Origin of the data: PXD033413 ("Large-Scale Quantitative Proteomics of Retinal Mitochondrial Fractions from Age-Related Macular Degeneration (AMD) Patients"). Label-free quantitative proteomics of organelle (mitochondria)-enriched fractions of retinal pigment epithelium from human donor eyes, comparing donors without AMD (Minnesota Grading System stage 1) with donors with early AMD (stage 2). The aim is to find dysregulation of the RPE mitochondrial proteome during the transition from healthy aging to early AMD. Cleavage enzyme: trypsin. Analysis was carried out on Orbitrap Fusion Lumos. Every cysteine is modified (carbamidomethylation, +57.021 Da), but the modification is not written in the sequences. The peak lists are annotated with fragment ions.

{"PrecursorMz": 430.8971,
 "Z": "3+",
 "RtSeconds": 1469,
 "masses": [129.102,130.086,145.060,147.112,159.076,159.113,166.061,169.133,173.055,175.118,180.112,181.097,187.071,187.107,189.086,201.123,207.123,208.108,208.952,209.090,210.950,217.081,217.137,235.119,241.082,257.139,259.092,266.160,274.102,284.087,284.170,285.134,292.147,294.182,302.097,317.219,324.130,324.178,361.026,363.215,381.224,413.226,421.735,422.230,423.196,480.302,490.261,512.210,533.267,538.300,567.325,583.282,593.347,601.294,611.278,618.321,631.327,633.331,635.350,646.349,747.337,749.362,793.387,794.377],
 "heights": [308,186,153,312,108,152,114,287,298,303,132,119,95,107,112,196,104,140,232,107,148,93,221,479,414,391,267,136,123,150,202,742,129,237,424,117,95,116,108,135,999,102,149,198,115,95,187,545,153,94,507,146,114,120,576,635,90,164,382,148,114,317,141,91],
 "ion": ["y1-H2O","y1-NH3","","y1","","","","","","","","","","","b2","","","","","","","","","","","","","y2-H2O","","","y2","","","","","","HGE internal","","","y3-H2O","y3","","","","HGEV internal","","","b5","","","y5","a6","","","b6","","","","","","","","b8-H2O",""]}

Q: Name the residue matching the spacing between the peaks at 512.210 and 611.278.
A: Between the peaks lies a gap of 99.068, matching valine (V), for which the residue mass is 99.068.

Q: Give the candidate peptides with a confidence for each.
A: TSHGEVISVPHK
Confidence in the match: 99%

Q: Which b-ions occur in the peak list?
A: b2, b5 and b6.

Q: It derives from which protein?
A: Metaxin-1 (MTX1, Q13505), residues 207 to 218.